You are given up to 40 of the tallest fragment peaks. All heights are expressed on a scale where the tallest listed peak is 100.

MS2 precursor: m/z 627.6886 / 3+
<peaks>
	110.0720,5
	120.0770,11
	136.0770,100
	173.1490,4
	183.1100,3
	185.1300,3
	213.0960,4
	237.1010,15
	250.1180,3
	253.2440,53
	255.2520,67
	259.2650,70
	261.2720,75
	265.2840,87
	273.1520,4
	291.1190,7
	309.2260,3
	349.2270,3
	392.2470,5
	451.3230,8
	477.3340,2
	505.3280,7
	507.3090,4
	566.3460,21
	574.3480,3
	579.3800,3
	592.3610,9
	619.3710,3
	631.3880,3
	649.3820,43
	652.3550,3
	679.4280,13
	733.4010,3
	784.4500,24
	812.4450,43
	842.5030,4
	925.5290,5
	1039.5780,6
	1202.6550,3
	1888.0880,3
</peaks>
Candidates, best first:
1) (+304.21)-SLSGYINYLDK(+304.21) | high, 99%
PTMs: a TMTpro tag on the N-terminus and a TMTpro tag on K11
Molecular formula: C74[13C]14H139N15[15N]4O25
Calculated mass: 1880.0541 Da
Intensity explained: 40%
Cleavages seen: 10 of 10
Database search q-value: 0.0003
Peptide ends: one end was not made by the enzyme
Peak assignments:
136.08 immonium Y
812.45 b5
649.38 b4
784.45 a5
566.35 y2
679.43 y3
592.36 b3
451.32 y1
505.33 b2
1039.58 b7
925.53 b6
392.25 b1
842.50 y4
574.35 b3-H2O
1202.66 b8
477.33 a2

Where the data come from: Species: Cricetulus griseus. Recorded for this sample: run type: fraction series; strain: CHO-K1 GS; material: cells; extract: tryptic peptides, high pH reversed-phase fraction; fraction: fraction 3. The proteins had been digested by trypsin. Instrument = timsTOF Pro.